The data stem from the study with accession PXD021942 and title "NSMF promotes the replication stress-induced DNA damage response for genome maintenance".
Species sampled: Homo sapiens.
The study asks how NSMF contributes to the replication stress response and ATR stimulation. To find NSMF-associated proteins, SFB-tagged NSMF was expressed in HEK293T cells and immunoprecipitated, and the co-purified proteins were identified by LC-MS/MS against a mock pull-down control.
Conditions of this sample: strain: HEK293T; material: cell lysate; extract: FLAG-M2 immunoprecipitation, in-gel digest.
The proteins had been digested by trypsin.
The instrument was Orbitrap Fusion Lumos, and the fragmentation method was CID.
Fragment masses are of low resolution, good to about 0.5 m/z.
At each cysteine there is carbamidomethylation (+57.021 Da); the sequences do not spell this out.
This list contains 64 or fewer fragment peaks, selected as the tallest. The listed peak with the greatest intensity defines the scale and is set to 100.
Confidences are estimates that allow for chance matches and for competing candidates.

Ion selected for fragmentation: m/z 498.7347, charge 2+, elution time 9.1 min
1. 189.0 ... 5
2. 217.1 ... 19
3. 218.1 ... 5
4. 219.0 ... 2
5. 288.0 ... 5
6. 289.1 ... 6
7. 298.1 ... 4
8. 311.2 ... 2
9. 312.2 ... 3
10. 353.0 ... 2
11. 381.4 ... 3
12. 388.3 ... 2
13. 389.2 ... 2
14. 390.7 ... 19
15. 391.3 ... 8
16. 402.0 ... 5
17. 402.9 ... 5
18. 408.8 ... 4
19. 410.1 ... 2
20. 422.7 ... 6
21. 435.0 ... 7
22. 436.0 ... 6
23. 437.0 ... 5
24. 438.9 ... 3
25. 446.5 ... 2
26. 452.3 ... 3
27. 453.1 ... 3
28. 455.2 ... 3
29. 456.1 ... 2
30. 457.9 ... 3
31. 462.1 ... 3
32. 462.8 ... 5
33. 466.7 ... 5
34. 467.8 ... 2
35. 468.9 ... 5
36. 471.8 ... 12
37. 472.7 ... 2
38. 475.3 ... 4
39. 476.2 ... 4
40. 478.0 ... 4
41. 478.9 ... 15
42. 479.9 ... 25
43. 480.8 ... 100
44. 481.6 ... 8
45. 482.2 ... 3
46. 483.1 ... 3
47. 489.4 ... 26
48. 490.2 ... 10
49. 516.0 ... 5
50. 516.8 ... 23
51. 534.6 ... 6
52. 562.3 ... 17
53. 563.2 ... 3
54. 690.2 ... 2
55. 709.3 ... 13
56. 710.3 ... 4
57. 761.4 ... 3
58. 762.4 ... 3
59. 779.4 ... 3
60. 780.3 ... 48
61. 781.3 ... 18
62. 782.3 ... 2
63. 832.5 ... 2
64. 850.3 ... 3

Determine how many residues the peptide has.
10 residues in total.

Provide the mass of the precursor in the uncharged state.
995.455 Da, where the mass equals 2 times (m/z − 1.00728).

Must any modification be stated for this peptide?
Yes, it bears oxidation on M4.

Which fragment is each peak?
m/z 218.1: y(2) +AK
m/z 289.1: y(3) +A
m/z 388.3: y(4) +V
m/z 562.3: y(6) +SS
m/z 709.3: y(7) +M(ox)
m/z 780.3: y(8) +A
m/z 390.7: y(8) 2+
m/z 217.1: b(2) +SE
m/z 288.0: b(3) +A
m/z 435.0: b(4) +M(ox)
m/z 779.4: b(8)
m/z 850.3: b(9) +A
m/z 690.2: b(7)-H2O
m/z 189.0: a(2)
m/z 489.4: prec-H2O 2+
m/z 563.2: y(6) isotope
m/z 710.3: y(7) isotope
m/z 781.3: y(8) isotope

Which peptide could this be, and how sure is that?
SEAM(ox)SSVAAK (prob. 0.99)

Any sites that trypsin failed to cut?
No.